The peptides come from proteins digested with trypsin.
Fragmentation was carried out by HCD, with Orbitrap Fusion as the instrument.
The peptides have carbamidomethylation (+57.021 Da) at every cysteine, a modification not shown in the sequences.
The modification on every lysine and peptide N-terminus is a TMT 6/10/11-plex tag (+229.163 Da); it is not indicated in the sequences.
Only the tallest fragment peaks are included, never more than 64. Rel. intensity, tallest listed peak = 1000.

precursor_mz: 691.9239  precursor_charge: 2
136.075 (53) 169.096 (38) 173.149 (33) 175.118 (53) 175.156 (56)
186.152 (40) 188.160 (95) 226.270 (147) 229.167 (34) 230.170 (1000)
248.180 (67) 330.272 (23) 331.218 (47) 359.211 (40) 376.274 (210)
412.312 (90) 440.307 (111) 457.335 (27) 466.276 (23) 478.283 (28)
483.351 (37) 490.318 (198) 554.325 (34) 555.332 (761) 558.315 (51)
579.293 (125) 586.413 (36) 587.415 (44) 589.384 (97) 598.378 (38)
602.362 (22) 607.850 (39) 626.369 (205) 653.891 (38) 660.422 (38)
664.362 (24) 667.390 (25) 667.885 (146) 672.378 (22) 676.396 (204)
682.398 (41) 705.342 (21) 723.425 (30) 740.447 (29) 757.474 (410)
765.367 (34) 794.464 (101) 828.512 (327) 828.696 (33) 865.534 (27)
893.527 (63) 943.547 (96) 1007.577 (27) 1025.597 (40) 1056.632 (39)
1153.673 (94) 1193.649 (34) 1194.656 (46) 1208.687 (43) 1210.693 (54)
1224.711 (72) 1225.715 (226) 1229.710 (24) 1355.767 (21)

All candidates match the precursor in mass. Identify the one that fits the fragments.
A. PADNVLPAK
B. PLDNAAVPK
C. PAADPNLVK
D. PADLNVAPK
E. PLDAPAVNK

Option E, PLDAPAVNK. Matches (b and y ions) = 3 for A, 7 for B, 3 for C, 5 for D and 15 for E.

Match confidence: 0.99
Peak annotations: 169.096 internal AP; 230.170 cleaved tag; 376.274 y1; 412.312 a2; 440.307 b2; 490.318 y2; 555.332 b3; 589.384 y3; 598.378 a4; 626.369 b4; 660.422 y4; 723.425 b5; 740.447 y5-NH3; 757.474 y5; 794.464 b6; 828.512 y6; 865.534 a7; 893.527 b7; 943.547 y7; 1007.577 b8; 1056.632 y8